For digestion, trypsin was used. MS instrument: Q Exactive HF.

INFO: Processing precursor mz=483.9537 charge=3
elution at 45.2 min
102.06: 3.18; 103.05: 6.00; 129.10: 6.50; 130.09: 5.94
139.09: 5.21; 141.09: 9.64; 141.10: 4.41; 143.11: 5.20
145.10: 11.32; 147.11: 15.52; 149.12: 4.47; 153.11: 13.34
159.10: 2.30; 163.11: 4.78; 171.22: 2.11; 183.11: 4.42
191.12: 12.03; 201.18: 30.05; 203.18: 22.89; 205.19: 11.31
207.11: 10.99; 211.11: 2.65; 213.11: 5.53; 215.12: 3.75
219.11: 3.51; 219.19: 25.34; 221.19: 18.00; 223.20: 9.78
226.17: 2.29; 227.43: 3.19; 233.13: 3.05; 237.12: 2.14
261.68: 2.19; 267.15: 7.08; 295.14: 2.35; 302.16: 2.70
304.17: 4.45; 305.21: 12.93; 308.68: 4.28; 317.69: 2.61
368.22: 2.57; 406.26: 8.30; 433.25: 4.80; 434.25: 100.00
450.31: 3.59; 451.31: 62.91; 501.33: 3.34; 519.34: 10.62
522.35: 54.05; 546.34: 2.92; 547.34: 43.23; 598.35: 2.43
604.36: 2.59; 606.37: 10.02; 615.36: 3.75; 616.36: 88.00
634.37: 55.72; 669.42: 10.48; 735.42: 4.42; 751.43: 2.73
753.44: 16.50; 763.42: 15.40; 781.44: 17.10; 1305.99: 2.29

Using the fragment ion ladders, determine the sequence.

The neutral mass of the precursor (m/z 483.9537, 3+) is 1448.839 Da.

y series, C-terminal residue first, counted from water plus a proton (19.018):
y1 451.31: +432.29 = K(+304.21)
y2 522.35: +71.04 = A
y3 669.42: +147.07 = F
How far from the last y ion to MH+? 780.43 = an unassigned stretch

The b series goes from the N-terminus, and its starting value is a proton (1.007):
b1 434.25: +433.24 = E with the terminal +304.21
b2 547.34: +113.09 = L/I
b3 634.37: +87.03 = S
b4 781.44: +147.07 = F
Delta mass, final b ion to full peptide (MH+ minus water): 650.40 = an unassigned stretch

Peptide match [+304.2054]-ELSFFAK[+304.2054]; calc. mass 1448.849 Da. Note that the steps do not separate L from I.

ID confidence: almost certain, 99%
What each peak is: 102.06 [E immonium]; 191.12 [internal FA-CO]; 219.11 [internal FA]; 261.68 [y2²⁺]; 267.15 [internal FF-CO]; 295.14 [internal FF]; 305.21 [whole tag]; 406.26 [a1]; 434.25 [b1]; 451.31 [y1]; 519.34 [a2]; 522.35 [y2]; 547.34 [b2]; 606.37 [a3]; 616.36 [b3-H2O]; 634.37 [b3]; 669.42 [y3]; 753.44 [a4]; 763.42 [b4-H2O]; 781.44 [b4]